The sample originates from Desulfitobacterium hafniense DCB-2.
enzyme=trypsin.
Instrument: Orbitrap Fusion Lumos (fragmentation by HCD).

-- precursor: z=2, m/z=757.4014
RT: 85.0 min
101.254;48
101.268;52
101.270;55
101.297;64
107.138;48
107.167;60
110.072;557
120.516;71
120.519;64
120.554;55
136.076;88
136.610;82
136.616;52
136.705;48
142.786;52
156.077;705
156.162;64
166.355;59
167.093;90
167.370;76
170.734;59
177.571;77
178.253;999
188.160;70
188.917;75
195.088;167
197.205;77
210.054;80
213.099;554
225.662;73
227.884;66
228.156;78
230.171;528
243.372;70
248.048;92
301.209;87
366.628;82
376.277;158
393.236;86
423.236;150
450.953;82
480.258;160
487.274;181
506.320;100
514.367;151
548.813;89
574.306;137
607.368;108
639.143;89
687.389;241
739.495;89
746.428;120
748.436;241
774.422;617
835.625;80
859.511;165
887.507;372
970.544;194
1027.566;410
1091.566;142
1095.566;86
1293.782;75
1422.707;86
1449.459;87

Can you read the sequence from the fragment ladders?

The precursor m/z of 757.4014 at charge 2+ translates to a neutral mass of 1512.788 Da.

y-ion ladder, read starting at the C-terminus, from H2O plus a proton (19.018):
y1 156.077: +137.059 = H
y2 213.099: +57.022 = G
y4 423.236: +210.137 = perhaps L/I + P (order unknown)
y5 480.258: +57.022 = G
Whole peptide (MH+) minus the last y ion: 1033.54 = a gap that this step does not resolve

Reading the b ions from the N-terminus, with a proton (1.007) as the start:
b1 301.209: +300.202 = A with the terminal +229.16
b? 487.274: +186.065 = perhaps W, or A + D, or E + G (order unknown)
b? 574.306: +87.032 = S
b? 687.389: +113.083 = L/I
b? 774.422: +87.033 = S
b? 887.507: +113.085 = L/I
b? 1091.566: +204.059 = perhaps G + M(+15.99) (order unknown)

The complement of y 480.258 lies 147.04 from b 887.507: M(+15.99)

Combined: (+229.16)-A[186.065]SLSLM(+15.99)G[210.137]GH. These steps give only the mass of each gap. I and L are not distinguished.

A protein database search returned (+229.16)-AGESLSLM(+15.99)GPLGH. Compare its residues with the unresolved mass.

GE accounts for the 186.065 gap (calc. 186.064).
PL accounts for the 210.137 gap (calc. 210.137).
The whole peptide comes to 1512.781 Da, against 1512.788 measured.

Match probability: 99%
Matched peaks:
y1: 156.08
y2: 213.10
y4: 423.24
y5: 480.26
b1: 301.21
b3: 487.27
b4: 574.31
b5: 687.39
b6: 774.42
b7: 887.51
b9: 1091.57
y2-H2O: 195.09
b8-CH4SO: 970.54
b9-CH4SO: 1027.57
a6: 746.43
a7: 859.51
immonium H: 110.07
tag ion: 230.17